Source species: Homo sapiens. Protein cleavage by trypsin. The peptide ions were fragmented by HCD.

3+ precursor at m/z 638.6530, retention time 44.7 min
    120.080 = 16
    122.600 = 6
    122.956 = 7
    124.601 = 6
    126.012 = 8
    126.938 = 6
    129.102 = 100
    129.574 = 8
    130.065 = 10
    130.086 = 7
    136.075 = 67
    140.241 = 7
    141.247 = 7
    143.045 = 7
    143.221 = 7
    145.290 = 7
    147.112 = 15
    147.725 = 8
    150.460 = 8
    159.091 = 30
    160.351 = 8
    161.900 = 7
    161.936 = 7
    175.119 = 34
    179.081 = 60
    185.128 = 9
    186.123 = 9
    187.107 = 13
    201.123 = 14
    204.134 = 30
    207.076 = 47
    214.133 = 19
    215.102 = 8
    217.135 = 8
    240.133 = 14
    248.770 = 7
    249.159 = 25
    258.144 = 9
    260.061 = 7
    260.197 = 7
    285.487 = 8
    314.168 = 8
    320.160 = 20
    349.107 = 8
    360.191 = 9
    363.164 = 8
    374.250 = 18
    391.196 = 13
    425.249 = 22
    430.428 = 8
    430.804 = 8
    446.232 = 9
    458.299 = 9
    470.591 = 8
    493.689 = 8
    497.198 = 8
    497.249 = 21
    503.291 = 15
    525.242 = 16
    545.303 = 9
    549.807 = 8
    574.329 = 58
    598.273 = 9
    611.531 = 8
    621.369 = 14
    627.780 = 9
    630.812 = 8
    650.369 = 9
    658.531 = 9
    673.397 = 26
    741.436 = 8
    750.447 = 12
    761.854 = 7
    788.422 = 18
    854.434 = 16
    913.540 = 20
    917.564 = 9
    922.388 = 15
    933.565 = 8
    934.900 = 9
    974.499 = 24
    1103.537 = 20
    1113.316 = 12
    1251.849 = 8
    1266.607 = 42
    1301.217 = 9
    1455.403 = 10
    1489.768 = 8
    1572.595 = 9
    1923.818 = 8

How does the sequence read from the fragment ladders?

The precursor's neutral mass is 1912.937 Da, given m/z 638.6530 and charge 3+.

y fragments, read from the C-terminus, starting with one water and one proton (19.018):
y1 147.112: +128.094 = K
y3 374.250: +227.138 = a gap, perhaps A + R, or L/I + N, or Q + V
y4 503.291: +129.041 = E
y5 574.329: +71.038 = A
y6 673.397: +99.068 = V
y7 788.422: +115.025 = D
y8 974.499: +186.077 = W
y9 1103.537: +129.038 = E
y10 1266.607: +163.070 = Y
Going from the last y ion to the whole peptide (MH+): 647.34 = an unread stretch

Here is the b series, read from the N-terminus and starting from a proton (1.007):
b1 207.076: +206.069 = Y with the terminal +43.01
b2 320.160: +113.084 = L/I
b3 391.196: +71.036 = A

b 391.196 plus y 1266.607 differs from the neutral mass plus two protons by 257.15 = a gap, perhaps E + K, or R + T

Putting the steps together: (carb)-YLA[257.15 Da]YEWDVAE[227.138 Da]K. This is not a full sequence. L is written for L/I.

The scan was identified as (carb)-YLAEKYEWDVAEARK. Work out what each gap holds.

257.15 Da is EK, whose residues add up to 257.138.
227.138 Da is AR, whose residues add up to 227.138.
Whole peptide: calculated 1912.932 Da, measured 1912.937.

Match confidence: 0.99
Ions assigned: 129.102 = y1-H2O, 130.086 = y1-NH3, 136.075 = Imm-Y, 147.112 = y1, 159.091 = Imm-W, 179.081 = a1, 207.076 = b1, 314.168 = internal LAE, 320.160 = b2, 374.250 = y3, 391.196 = b3, 503.291 = y4, 574.329 = y5, 673.397 = y6, 788.422 = y7, 854.434 = y14 2+, 974.499 = y8, 1103.537 = y9, 1266.607 = y10